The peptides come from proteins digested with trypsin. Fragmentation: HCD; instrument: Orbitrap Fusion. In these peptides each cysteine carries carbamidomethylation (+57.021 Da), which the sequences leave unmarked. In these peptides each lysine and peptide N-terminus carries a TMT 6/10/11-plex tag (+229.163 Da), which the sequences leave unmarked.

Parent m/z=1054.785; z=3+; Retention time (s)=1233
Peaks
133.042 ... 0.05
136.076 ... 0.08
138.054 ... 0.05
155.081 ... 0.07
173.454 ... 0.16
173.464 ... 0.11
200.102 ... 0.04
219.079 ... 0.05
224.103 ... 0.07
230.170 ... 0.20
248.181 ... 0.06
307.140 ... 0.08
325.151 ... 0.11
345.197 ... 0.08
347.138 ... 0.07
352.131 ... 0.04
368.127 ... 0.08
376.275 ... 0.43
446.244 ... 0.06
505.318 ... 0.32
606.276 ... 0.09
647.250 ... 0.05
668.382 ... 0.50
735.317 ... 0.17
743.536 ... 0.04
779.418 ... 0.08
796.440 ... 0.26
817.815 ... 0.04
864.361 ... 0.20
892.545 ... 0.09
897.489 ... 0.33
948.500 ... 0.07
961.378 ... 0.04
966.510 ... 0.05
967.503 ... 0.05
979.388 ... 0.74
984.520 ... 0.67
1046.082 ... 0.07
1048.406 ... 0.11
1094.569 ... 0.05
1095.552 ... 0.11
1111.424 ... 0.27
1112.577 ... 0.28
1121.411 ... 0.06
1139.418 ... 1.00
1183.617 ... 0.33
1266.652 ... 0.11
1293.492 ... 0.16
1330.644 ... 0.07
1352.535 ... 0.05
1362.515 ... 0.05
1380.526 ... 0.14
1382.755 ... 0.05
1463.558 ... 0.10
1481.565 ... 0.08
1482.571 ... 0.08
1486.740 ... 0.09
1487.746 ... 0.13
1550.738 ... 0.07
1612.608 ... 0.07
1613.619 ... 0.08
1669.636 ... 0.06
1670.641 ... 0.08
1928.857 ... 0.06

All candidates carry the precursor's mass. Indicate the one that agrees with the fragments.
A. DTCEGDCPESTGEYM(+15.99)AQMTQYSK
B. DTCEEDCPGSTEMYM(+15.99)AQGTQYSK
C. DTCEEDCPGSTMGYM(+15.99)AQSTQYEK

Best fit: C

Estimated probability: 0.99
What each peak is: 376.275 y1, 505.318 y2, 668.382 y3, 796.440 y4, 897.489 y5, 984.520 y6, 1112.577 y7, 1183.617 y8, 1330.644 y9, 1550.738 y11, 345.197 b1, 446.244 b2, 606.276 b3, 735.317 b4, 864.361 b5, 979.388 b6, 1139.418 b7, 1293.492 b9, 1380.526 b10, 1481.565 b11, 1612.608 b12, 1669.636 b13, 779.418 y4-NH3, 966.510 y6-H2O, 1094.569 y7-H2O, 1095.552 y7-NH3, 1266.652 y9-CH4SO, 1486.740 y11-CH4SO, 961.378 b6-H2O, 1121.411 b7-H2O, 1362.515 b10-H2O, 1463.558 b11-H2O, 1111.424 a7, 1352.535 a10, 155.081 internal-PG, 200.102 internal-AQ, 219.079 internal-M(+15.99)A, 347.138 internal-M(+15.99)AQ, 352.131 internal-MGY, 368.127 internal-GYM(+15.99), 133.042 imm. C(cam), 136.076 imm. Y, 230.170 tag ion, 1482.571 b11 iso1, 1487.746 y11-CH4SO iso1, 1613.619 b12 iso1, 1670.641 b13 iso1